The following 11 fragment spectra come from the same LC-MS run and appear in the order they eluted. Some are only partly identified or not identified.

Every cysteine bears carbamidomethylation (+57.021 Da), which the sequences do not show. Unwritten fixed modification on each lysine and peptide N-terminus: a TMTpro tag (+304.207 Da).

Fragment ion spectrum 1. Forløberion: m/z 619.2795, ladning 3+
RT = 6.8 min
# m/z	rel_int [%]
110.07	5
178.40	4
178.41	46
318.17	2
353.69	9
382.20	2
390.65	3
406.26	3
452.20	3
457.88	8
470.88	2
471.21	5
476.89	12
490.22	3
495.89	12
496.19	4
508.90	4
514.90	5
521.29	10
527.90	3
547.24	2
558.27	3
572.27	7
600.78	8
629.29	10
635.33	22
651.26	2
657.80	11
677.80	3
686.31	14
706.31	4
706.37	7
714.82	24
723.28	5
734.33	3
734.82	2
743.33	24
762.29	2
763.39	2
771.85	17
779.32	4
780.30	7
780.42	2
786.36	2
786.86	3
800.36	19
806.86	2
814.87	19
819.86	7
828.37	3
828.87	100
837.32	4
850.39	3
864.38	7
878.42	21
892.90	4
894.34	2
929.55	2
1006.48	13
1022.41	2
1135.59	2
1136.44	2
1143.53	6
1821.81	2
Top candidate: none found
Measured neutral mass: 1854.817 Da

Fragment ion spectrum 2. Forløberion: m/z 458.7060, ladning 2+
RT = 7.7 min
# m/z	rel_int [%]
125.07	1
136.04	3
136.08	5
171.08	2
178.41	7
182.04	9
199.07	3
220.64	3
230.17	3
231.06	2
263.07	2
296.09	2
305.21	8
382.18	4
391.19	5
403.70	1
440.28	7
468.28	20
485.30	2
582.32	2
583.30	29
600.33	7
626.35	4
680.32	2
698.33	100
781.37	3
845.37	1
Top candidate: none found
Measured neutral mass: 915.397 Da

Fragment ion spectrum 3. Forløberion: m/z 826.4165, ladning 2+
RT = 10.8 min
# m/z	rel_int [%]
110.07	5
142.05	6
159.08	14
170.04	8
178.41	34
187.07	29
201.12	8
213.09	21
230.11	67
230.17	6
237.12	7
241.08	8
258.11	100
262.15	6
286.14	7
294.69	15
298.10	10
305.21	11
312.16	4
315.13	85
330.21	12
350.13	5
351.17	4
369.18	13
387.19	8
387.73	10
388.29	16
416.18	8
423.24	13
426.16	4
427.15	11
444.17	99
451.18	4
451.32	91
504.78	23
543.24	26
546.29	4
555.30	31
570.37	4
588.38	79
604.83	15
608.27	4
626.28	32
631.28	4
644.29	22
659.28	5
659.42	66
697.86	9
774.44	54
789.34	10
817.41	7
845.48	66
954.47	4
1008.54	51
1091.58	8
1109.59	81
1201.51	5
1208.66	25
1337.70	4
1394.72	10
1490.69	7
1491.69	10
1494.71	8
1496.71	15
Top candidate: no reliable match
Measured neutral mass: 1650.818 Da

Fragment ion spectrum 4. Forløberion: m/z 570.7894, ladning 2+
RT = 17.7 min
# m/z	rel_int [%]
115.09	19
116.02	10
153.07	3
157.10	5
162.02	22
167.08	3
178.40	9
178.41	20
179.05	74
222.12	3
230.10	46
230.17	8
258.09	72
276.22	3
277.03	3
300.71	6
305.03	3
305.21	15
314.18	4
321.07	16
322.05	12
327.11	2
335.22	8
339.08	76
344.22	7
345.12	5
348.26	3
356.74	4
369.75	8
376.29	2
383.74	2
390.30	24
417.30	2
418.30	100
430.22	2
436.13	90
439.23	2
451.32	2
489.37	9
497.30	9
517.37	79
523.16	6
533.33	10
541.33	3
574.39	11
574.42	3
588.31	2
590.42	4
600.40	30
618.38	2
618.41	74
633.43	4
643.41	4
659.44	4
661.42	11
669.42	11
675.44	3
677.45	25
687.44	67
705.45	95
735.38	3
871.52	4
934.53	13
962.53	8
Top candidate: not identified
Measured neutral mass: 1139.564 Da

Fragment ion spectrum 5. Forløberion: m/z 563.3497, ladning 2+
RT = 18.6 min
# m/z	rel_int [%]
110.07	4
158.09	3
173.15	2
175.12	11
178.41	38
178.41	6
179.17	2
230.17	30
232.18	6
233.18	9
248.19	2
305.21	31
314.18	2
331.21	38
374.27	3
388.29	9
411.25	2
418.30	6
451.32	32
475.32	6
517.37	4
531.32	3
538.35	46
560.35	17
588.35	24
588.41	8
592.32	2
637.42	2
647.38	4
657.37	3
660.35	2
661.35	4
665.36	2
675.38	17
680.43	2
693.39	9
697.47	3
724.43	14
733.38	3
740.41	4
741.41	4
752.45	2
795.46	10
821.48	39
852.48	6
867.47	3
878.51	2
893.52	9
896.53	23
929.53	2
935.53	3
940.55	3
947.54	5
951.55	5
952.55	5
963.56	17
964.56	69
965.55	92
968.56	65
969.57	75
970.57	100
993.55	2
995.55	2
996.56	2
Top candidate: no confident match
Measured neutral mass: 1124.685 Da

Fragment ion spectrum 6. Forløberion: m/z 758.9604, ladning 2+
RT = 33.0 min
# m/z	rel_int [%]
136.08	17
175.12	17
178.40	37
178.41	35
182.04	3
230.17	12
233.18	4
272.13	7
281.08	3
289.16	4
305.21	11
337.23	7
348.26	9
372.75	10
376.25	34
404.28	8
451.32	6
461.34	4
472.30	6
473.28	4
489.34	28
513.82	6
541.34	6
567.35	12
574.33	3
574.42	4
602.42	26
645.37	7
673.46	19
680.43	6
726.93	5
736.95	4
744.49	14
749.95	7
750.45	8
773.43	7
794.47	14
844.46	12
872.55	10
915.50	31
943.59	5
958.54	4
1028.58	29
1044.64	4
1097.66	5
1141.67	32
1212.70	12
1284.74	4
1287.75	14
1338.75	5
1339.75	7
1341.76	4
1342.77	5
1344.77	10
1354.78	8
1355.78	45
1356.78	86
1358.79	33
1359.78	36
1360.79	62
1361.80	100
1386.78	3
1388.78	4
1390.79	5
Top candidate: unidentified
Measured neutral mass: 1515.906 Da

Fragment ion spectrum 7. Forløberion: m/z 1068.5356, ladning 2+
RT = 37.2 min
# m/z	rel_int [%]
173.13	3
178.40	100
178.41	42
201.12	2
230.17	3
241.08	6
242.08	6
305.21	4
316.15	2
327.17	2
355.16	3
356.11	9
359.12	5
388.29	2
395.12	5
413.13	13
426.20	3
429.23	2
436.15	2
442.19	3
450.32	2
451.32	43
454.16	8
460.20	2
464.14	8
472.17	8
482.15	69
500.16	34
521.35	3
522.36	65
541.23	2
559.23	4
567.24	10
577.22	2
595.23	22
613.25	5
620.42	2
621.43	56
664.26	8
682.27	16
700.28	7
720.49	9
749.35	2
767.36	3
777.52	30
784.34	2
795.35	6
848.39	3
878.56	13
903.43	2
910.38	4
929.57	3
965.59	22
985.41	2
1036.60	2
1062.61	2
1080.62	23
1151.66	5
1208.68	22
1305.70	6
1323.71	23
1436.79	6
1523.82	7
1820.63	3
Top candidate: no reliable match
Measured neutral mass: 2135.057 Da

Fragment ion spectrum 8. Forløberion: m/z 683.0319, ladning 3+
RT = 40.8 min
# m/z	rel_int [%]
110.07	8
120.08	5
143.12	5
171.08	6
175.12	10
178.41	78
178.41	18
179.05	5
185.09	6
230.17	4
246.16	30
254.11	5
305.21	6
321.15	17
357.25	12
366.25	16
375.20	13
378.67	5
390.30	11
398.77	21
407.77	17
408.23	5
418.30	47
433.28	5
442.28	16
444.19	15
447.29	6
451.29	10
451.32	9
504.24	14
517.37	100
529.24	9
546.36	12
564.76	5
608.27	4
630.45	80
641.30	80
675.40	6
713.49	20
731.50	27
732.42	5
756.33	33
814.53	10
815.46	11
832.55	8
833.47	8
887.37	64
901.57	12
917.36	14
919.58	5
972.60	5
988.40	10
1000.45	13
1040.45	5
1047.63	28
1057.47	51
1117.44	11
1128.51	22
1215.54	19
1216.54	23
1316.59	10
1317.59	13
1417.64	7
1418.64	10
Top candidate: unknown
Measured neutral mass: 2046.074 Da

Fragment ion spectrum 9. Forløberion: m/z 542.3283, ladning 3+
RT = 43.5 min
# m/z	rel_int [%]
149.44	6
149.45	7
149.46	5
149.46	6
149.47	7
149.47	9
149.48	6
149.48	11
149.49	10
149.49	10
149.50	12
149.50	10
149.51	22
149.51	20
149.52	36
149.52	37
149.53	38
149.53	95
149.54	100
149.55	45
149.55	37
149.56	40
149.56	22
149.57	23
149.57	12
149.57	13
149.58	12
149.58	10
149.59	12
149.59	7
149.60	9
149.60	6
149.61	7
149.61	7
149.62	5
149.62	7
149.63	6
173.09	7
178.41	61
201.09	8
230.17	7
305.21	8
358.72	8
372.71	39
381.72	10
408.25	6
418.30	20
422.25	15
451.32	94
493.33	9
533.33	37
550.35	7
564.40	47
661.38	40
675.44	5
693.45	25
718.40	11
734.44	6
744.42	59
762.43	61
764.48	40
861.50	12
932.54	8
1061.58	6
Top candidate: LDQTVAELK [0.95]
Share of listed intensity explained: 34%; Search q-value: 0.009; Measured neutral mass: 1623.963 Da
Fragment annotation: tag ion at 305.21, b1 at 418.30, y1 at 451.32, b2 at 533.33, y2 at 564.40, b3 at 661.38, y3-H2O at 675.44, y3 at 693.45, a4 at 734.44, b4-H2O at 744.42, b4 at 762.43, y4 at 764.48, b5 at 861.50, b6 at 932.54, b7 at 1061.58

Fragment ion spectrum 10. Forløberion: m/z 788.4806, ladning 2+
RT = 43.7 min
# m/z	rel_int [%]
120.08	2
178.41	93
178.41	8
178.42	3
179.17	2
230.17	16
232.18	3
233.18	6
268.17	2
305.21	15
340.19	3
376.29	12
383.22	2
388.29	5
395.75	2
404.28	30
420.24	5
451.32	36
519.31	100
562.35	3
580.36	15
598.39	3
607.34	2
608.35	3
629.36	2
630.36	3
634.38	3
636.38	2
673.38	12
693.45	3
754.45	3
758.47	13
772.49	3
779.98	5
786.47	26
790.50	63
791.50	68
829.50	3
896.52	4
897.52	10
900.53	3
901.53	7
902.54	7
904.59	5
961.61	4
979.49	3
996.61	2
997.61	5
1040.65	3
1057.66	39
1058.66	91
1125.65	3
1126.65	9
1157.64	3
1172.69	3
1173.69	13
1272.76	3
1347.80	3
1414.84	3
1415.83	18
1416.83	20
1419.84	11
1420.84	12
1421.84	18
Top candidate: VDPGLPLEK [0.90]
Share of listed intensity explained: 44%; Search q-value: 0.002; Measured neutral mass: 1574.947 Da
Fragment annotation: int PGL at 268.17, tag ion at 305.21, int PLE at 340.19, a1 at 376.29, y4++ at 395.75, b1 at 404.28, y1 at 451.32, b2 at 519.31, y2-H2O at 562.35, y2 at 580.36, int PGLPLE at 607.34, b4 at 673.38, y3 at 693.45, a5 at 758.47, y4-H2O at 772.49, b5 at 786.47, y4 at 790.50, b7 at 996.61, y7 at 1057.66, b8 at 1125.65, y8 at 1172.69

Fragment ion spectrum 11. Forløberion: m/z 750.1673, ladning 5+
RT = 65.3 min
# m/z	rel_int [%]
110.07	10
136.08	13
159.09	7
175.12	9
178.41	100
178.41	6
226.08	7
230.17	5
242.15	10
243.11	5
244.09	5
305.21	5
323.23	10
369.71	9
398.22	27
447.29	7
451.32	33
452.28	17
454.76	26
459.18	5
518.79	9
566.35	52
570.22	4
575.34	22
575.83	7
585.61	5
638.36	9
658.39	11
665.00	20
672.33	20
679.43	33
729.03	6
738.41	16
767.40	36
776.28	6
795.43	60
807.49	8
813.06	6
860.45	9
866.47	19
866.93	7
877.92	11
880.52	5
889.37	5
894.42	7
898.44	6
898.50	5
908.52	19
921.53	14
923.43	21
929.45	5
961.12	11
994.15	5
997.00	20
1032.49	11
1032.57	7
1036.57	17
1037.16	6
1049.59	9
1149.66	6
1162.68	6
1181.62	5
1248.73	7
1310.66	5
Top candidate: unassigned
Measured neutral mass: 3745.800 Da

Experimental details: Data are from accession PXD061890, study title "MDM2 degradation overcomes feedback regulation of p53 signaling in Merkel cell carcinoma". Source organism: Homo sapiens. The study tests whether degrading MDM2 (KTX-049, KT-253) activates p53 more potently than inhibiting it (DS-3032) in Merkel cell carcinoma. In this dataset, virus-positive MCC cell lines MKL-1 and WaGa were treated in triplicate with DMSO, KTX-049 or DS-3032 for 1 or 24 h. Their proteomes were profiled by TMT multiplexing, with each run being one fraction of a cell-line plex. The protease used was trypsin. Fragment spectra were generated by HCD and measured on Orbitrap Fusion Lumos.